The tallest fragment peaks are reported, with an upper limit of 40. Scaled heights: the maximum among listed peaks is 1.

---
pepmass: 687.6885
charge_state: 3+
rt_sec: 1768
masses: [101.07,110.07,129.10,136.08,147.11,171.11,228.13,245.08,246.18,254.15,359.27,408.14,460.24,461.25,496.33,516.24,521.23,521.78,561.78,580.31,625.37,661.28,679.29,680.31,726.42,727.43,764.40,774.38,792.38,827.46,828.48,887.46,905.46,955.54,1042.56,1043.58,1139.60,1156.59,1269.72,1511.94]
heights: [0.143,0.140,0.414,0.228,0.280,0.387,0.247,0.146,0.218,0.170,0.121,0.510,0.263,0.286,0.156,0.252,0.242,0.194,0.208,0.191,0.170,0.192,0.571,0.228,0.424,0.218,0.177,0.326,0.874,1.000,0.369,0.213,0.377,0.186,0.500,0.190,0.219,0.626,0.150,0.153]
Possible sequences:
  (ac)-TKDEYLINSQTTEHIVK - very high, 99%
Elemental formula: C90H145N23O32
Precursor mass error: +0.5 ppm
Share of listed intensity explained: 72%
Protein: Isoleucine--tRNA ligase, mitochondrial (IARS2, Q9NSE4)
Location: 539-555
Organism: Homo sapiens
Precursor neutral mass: 2060.044 Da
Peak labels: y7 = 827.46; b6 = 792.38; y10 = 1156.59; b5 = 679.29; DEY internal = 408.14; y9 = 1042.56; y6 = 726.42; y1-H2O = 129.10; b7 = 905.46; b6-H2O = 774.38; y1 = 147.11; b4 = 516.24; IN internal = 228.13; Imm-Y = 136.08; y2 = 246.18; b7-H2O = 887.46; y9^2+ = 521.78; b5-H2O = 661.28; y13-H2O^2+ = 764.40; y5 = 625.37; b2-H2O = 254.15; y4 = 496.33; DE internal = 245.08; Imm-Q = 101.07; Imm-H = 110.07; y3 = 359.27

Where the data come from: The sample was obtained from Homo sapiens. Proteolytic enzyme: trypsin. The experiment used HCD for fragmentation.